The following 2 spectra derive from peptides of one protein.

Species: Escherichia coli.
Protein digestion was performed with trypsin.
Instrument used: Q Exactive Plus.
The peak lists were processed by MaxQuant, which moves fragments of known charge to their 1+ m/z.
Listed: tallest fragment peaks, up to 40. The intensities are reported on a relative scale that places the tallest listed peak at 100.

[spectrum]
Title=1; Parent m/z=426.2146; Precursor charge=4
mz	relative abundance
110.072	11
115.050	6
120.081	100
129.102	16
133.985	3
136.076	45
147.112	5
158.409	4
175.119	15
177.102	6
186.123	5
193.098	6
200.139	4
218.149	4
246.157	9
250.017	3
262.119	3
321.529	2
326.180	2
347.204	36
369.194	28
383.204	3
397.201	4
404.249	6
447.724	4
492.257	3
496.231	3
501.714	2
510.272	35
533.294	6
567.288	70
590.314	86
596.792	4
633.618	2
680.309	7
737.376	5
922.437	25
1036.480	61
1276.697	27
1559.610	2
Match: AGGKHNDLENVGYTAR
P(correct): 99%
Matched peaks:
y5 567.288
b10 1036.480
immonium Y 136.076
y3 347.204
y4 510.272
b9 922.437
y1 175.119
immonium H 110.072
y2 246.157
b7 680.309
int. GG 115.050
int. GK 186.123
b12 2+ 596.792
b8 2+ 397.201
y4-H2O 492.257

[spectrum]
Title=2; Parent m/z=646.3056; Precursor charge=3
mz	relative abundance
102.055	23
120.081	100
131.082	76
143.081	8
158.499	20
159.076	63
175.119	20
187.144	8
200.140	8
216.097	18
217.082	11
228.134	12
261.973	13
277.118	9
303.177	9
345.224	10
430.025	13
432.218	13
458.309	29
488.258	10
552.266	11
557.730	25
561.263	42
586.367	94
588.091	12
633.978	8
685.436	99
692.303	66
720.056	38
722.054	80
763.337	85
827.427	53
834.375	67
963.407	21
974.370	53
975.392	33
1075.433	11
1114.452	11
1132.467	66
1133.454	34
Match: NIKVDEAGFEAAMEEQR
P(correct): 99%
Matched peaks:
immonium F 120.081
y6 763.337
y7 834.375
y5 692.303
b8 827.427
y4 561.263
immonium E 102.055
y8 963.407
y1 175.119
y3 432.218
b2 228.134
b10 2+ 552.266
y2 303.177
a2 200.140

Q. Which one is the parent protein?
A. Alanine--tRNA ligase (alaS, Q8X3W8).

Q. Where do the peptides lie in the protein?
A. AGGKHNDLENVGYTAR (71-86), NIKVDEAGFEAAMEEQR (417-433).

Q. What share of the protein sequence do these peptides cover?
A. Coverage 4% (33/876 residues).